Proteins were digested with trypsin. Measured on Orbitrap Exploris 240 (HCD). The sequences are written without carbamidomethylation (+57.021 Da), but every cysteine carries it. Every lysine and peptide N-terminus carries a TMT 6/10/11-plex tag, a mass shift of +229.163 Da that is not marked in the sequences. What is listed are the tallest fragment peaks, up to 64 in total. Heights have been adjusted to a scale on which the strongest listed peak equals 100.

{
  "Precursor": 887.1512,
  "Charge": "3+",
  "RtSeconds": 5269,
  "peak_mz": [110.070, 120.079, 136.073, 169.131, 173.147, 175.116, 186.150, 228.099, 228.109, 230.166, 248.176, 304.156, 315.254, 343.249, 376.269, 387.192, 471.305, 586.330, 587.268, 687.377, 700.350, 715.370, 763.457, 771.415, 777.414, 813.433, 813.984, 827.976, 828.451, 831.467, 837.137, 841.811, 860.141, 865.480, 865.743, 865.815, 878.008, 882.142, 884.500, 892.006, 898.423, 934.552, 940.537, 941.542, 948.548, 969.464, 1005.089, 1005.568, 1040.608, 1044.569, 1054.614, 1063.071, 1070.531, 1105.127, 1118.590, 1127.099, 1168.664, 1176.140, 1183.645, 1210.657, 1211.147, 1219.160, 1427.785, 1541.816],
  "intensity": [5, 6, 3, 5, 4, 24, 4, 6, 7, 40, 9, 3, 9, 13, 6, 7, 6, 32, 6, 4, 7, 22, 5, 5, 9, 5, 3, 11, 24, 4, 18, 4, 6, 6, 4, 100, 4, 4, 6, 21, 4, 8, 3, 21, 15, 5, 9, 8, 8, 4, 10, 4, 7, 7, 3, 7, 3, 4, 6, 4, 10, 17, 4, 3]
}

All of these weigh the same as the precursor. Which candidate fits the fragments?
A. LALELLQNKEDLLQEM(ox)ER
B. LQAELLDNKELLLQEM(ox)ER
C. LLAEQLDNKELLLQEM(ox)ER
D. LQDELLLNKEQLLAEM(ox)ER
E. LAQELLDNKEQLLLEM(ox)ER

D - LQDELLLNKEQLLAEM(ox)ER. Matches (b and y ions) = 5 for A, 6 for B, 5 for C, 16 for D and 5 for E.

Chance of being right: 99%
Marked peaks: {"y1": 175.116, "tag ion": 230.166, "y2": 304.156, "a1": 315.254, "b1": 343.249, "y3-CH4SO": 387.192, "b2": 471.305, "b3": 586.330, "y5-CH4SO": 587.268, "a4": 687.377, "y6-CH4SO": 700.350, "b4": 715.370, "b9++": 763.457, "y7-CH4SO": 813.433, "b10++": 827.976, "b5": 828.451, "precursor-CH4SO+++": 865.815, "b11++": 892.006, "b6": 941.542, "b12++": 948.548, "b13++": 1005.089, "b14++": 1040.608, "b7": 1054.614, "y9-CH4SO": 1070.531, "b15++": 1105.127, "b8": 1168.664, "y10-CH4SO": 1427.785, "y11-CH4SO": 1541.816}